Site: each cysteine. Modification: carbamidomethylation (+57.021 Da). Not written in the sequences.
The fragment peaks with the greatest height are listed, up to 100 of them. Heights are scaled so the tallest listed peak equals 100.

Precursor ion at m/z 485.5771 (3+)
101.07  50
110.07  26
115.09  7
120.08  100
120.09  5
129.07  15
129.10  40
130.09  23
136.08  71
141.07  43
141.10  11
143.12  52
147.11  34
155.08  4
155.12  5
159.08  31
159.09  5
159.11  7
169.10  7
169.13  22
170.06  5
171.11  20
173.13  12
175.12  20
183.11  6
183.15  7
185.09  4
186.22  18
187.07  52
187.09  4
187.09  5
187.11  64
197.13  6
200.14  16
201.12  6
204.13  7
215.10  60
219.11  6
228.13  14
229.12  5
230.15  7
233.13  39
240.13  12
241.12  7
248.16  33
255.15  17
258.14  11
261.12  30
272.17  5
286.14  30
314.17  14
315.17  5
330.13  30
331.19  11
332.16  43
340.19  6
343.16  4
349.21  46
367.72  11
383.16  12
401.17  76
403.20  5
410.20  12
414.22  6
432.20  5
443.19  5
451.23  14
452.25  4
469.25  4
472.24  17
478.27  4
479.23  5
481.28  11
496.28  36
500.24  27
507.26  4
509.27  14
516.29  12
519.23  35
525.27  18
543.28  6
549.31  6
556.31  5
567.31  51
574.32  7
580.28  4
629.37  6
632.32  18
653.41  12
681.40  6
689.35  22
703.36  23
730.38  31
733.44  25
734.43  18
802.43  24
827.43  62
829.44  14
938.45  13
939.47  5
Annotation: 147.11 is y1 +K | 248.16 is y2 +T | 349.21 is y3 +T | 496.28 is y4 +F | 567.31 is y5 +A | 730.38 is y6 +Y | 827.43 is y7 +P | 414.22 is y7²⁺ | 187.07 is b2 +AD | 286.14 is b3 +V | 401.17 is b4 +D | 500.24 is b5 +V | 129.10 is y1-H2O | 130.09 is y1-NH3 | 230.15 is y2-H2O | 331.19 is y3-H2O | 478.27 is y4-H2O | 549.31 is y5-H2O | 938.45 is y8-NH3 | 469.25 is y8-H2O²⁺ | 383.16 is b4-H2O | 159.08 is a2 | 258.14 is a3 | 472.24 is a5 | 314.17 is internal VDV | 330.13 is internal DVD | 332.16 is internal PYA | 343.16 is internal DVQ | 479.23 is internal PYAF | 101.07 is imm. Q | 120.08 is imm. F | 136.08 is imm. Y
Peptide: ADVDVQPYAFTTK - near certain, 99%
Elemental formula: C66H99N15O22; Theoretical neutral mass: 1453.7089 Da; Precursor mass error: +0.4 ppm; Cleavages seen: 11 of 12; Protein match: GTP-binding protein 4 (GTPBP4, Q9BZE4); Protein positions: 191-203; Organism: Homo sapiens; Observed mass: 1453.709 Da; Order not shown by the fragments: A1-D2

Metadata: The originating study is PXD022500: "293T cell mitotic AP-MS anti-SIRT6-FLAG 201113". This one is from Homo sapiens. The sample: strain: HEK293T; material: cells; treatment: paclitaxel (mitotic arrest); time: mitosis; medium: DMEM with 10% fetal bovine serum; extract: anti-FLAG immunoprecipitation, in-gel digest. Digest: trypsin. Spectra from Q Exactive HF, fragmentation method HCD.